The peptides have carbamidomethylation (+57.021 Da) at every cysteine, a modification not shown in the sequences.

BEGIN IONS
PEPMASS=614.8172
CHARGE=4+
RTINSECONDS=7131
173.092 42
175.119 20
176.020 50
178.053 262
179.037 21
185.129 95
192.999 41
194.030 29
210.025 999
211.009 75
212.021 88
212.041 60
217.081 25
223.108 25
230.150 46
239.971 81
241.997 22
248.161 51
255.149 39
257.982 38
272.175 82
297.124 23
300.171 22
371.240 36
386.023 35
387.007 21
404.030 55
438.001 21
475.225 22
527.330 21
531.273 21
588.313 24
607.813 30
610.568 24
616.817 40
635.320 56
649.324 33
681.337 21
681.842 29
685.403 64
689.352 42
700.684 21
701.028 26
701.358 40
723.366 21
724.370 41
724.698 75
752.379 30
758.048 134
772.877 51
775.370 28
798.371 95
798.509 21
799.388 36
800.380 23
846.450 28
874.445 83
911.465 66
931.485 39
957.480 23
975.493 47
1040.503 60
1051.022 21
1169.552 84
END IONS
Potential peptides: {"AITAADRPYVTKEELYCNLTK": "firm"}
Calculated monoisotopic mass: 2455.2417 Da | Error: -0.8 ppm | Share of listed intensity explained: 23% | Bonds covered: 11 of 20 | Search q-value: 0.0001 | Protein match: Spectrin alpha chain (alpha-Spec, P13395) | Organism: Drosophila melanogaster | Stretches of unproven order: A1-I2, A5-D6, R7-T11, C17-L19, T20-K21
Ion assignments: 248.161 y2; 635.320 y5; 798.371 y6; 911.465 y7; 1040.503 y8; 1169.552 y9; 649.324 y10^2; 957.480 y15^2; 700.684 y17^3; 724.370 y18^3; 758.048 y19^3; 185.129 b2; 230.150 y2-18; 610.568 precursor-17^4; 724.698 y18^3 iso1

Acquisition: Sample source (organism): Drosophila melanogaster. The sample: material: whole adult flies; extract: anti-GFP immunoprecipitate. Peptides were produced with trypsin as the protease. Instrument = Q Exactive.